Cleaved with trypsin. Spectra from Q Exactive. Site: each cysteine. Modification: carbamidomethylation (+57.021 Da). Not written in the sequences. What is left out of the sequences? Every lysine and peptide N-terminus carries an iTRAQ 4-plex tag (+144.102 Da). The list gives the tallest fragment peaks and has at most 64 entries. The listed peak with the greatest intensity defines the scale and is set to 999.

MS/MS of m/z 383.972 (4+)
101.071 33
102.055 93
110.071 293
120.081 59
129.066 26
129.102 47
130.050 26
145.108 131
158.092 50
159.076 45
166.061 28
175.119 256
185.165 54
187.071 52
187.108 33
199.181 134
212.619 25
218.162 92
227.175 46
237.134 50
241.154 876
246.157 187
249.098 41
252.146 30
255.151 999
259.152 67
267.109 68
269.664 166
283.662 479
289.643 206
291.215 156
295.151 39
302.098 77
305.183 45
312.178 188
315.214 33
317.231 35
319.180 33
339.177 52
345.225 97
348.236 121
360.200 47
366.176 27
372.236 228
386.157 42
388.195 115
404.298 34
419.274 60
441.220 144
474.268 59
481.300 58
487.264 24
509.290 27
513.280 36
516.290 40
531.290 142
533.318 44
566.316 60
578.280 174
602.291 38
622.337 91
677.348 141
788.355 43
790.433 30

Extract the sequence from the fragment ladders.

Precursor m/z = 383.972, charge = 4+, neutral mass = 1531.859 Da.

y fragments, read from the C-terminus, starting with one water and one proton (19.018):
y1 175.119: +156.101 = R
y2 312.178: +137.059 = H
y3 441.220: +129.042 = E
y4 578.280: +137.060 = H
y5 677.348: +99.068 = V
y6 790.433: +113.085 = L/I
Delta (MH+ - last y): 742.43 = a gap of unknown composition

The b-ion series, read from the N-terminus, with a start of 1.007 (one proton):
b1 246.157: +245.150 = T with the terminal +144.10
b2 345.225: +99.068 = V
b3 474.268: +129.043 = E
b4 531.290: +57.022 = G

Between the cleavages of b 531.290 and y 790.433, by the precursor mass: 212.15 = a mass that would fit L/I + V

Reading, N- to C-terminus: TVEG[gap 212.15]LVHEHR (unresolved stretches are given as masses). Mass does not tell L from I, so L stands for either.

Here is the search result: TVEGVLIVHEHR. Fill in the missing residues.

- VL: calculated 212.152, observed 212.15
Total: 1531.859 Da calculated, 1531.859 Da from the precursor.

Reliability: 99%
Peak labels:
175.119  y1
312.178  y2
441.220  y3
578.280  y4
289.643  y4++
677.348  y5
339.177  y5++
790.433  y6
246.157  b1
345.225  b2
474.268  b3
531.290  b4
158.092  y1-NH3
295.151  y2-NH3
513.280  b4-H2O
218.162  a1
317.231  a2
366.176  VHE internal
102.055  E immonium
110.071  H immonium
145.108  cleaved tag